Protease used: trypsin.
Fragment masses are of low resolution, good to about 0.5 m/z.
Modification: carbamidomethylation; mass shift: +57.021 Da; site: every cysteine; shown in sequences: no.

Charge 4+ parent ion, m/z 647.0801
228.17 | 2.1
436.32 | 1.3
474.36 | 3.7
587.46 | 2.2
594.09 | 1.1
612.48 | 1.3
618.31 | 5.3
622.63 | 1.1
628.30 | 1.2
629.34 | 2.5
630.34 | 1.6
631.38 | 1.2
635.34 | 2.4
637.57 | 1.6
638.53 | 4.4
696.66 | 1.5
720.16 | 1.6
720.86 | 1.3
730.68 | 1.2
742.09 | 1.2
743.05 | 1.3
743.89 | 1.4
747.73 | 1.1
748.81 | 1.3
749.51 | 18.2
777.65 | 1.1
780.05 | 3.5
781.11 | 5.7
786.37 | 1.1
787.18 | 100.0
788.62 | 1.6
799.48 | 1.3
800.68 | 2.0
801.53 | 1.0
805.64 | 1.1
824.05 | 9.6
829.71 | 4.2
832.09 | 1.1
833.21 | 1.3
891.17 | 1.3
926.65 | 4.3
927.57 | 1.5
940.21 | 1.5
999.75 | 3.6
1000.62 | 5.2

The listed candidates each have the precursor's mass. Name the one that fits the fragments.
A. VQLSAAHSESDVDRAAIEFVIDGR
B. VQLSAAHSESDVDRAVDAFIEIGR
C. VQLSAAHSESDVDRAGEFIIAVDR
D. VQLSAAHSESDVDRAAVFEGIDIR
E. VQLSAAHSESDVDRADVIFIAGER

B fits best.

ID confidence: 99%
Fragment annotation: 228.17 (b2), 474.36 (y4), 587.46 (y5), 618.31 (b18^3), 749.51 (y21^3), 787.18 (y22^3), 829.71 (y23^3), 926.65 (b18^2)